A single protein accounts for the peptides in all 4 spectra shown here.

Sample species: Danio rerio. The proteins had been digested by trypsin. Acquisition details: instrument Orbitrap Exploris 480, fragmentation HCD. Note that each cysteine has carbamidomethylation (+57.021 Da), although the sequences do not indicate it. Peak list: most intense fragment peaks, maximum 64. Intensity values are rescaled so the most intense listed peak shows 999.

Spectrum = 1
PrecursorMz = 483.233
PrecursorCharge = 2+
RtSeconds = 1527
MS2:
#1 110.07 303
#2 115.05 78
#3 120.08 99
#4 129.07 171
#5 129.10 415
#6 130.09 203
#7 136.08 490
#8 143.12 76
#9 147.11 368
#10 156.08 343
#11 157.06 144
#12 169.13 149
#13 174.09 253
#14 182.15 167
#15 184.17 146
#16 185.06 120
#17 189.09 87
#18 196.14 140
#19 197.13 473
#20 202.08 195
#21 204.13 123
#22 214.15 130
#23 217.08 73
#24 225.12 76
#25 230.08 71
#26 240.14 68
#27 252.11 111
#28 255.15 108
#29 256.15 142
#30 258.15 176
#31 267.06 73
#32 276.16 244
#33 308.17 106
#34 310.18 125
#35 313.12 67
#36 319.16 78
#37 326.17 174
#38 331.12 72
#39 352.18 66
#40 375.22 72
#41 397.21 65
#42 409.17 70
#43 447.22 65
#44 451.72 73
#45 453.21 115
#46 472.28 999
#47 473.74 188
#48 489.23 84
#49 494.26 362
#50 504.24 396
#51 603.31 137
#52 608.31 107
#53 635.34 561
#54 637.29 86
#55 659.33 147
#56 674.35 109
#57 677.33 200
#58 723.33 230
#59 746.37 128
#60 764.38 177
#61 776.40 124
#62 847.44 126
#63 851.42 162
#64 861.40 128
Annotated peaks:
mz,ion
147.11,y1
276.16,y2
375.22,y3
472.28,y4
635.34,y5
764.38,y6
851.42,y7
202.08,b2
331.12,b3
129.10,y1-H2O
130.09,y1-NH3
258.15,y2-H2O
746.37,y6-H2O
185.06,b2-NH3
313.12,b3-H2O
174.09,a2
326.17,int PVE
489.23,int EYPV
136.08,immonium Y
Interpretation: NSEYPVEK (confident)

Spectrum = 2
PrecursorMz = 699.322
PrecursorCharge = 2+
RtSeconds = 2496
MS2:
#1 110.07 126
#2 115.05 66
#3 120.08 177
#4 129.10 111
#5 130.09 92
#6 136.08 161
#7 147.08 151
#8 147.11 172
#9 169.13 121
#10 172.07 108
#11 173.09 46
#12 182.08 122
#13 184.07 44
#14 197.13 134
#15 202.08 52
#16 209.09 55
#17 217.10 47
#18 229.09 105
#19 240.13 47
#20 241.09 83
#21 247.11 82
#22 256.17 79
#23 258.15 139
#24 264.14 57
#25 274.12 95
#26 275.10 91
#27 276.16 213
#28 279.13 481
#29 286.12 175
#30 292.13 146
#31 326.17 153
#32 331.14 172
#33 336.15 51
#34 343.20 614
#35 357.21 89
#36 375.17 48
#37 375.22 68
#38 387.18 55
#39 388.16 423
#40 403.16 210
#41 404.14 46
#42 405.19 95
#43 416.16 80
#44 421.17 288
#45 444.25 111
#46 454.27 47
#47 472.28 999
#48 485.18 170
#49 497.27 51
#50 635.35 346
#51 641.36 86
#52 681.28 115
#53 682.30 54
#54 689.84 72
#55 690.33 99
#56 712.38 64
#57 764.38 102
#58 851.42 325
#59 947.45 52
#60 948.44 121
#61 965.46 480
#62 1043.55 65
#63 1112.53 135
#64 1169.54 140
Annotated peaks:
mz,ion
147.11,y1
276.16,y2
375.22,y3
472.28,y4
635.35,y5
764.38,y6
851.42,y7
965.46,y8
1112.53,y9
1169.54,y10
115.05,b2
229.09,b3
286.12,b4
129.10,y1-H2O
130.09,y1-NH3
258.15,y2-H2O
357.21,y3-H2O
454.27,y4-H2O
947.45,y8-H2O
948.44,y8-NH3
416.16,b5-NH3
169.13,int PV-CO
172.07,int GN
184.07,int NS-H2O
197.13,int PV
202.08,int NS
326.17,int PVE
120.08,immonium F
136.08,immonium Y
Interpretation: GGNGFNSEYPVEK (confident)

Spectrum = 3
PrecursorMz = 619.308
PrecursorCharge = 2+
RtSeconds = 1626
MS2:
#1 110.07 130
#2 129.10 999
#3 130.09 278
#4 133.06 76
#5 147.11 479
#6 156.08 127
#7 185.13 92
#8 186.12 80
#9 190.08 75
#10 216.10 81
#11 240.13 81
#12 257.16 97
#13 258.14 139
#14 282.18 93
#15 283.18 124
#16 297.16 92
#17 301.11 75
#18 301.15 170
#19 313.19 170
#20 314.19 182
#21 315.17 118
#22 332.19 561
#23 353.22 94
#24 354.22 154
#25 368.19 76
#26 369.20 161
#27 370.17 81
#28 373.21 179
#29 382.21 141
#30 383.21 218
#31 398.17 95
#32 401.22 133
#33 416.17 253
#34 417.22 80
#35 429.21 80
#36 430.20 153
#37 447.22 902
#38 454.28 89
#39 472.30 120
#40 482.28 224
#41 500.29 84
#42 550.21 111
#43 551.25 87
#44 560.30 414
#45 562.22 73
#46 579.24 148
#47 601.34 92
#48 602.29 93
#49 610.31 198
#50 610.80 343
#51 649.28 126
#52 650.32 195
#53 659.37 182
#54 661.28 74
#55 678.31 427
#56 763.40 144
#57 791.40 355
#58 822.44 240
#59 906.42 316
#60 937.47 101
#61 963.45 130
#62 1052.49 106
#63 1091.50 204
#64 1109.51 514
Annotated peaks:
mz,ion
147.11,y1
332.19,y3
447.22,y4
560.30,y5
659.37,y6
822.44,y7
937.47,y8
1052.49,y9
1109.51,y10
186.12,b2
301.15,b3
416.17,b4
579.24,b5
678.31,b6
791.40,b7
906.42,b8
963.45,b9
1091.50,b10
129.10,y1-H2O
130.09,y1-NH3
257.16,y2-H2O
258.14,y2-NH3
315.17,y3-NH3
430.20,y4-NH3
398.17,b4-H2O
562.22,b5-NH3
661.28,b6-NH3
551.25,a5
650.32,a6
763.40,a7
610.31,precursor-H2O^2+
610.80,precursor-NH3^2+
301.11,int N[+0.9840]GQ
Interpretation: KGDDYVIN[+0.9840]GQK (confident)

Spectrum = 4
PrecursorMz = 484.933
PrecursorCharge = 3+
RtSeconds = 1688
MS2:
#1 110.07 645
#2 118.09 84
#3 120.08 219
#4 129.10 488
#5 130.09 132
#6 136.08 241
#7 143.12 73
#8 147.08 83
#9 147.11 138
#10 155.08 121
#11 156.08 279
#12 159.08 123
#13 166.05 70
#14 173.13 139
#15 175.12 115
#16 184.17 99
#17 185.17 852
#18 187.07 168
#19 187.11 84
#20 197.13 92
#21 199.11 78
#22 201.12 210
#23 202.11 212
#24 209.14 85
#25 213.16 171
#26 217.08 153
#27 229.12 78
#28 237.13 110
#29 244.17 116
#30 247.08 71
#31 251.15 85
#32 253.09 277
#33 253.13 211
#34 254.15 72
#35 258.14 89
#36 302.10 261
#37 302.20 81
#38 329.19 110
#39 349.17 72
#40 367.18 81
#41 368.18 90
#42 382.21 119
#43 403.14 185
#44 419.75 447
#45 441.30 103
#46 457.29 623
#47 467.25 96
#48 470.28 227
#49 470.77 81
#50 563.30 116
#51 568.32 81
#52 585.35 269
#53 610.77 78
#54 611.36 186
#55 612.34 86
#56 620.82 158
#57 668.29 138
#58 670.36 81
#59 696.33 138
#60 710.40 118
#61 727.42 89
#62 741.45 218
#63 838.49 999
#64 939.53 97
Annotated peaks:
mz,ion
147.11,y1
457.29,y4
585.35,y5
741.45,y7
838.49,y8
419.75,y8^2+
939.53,y9
470.28,y9^2+
563.30,y11^2+
620.82,y12^2+
670.36,y13^2+
213.16,b2
129.10,y1-H2O
130.09,y1-NH3
568.32,y5-NH3
185.17,a2
254.15,int PGV
302.10,int DAD
382.21,int PGVQ
403.14,int DADT
Interpretation: IVDADTPGVQPGRK (confident)

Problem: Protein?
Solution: Medium-chain specific acyl-CoA dehydrogenase, mitochondrial (acadm, A2CG95).

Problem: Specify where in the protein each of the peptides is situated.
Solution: KGDDYVINGQK (184-194), IVDADTPGVQPGRK (228-241), GGNGFNSEYPVEK (382-394), NSEYPVEK (387-394).

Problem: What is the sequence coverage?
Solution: A total of 38 of 426 residues (9%).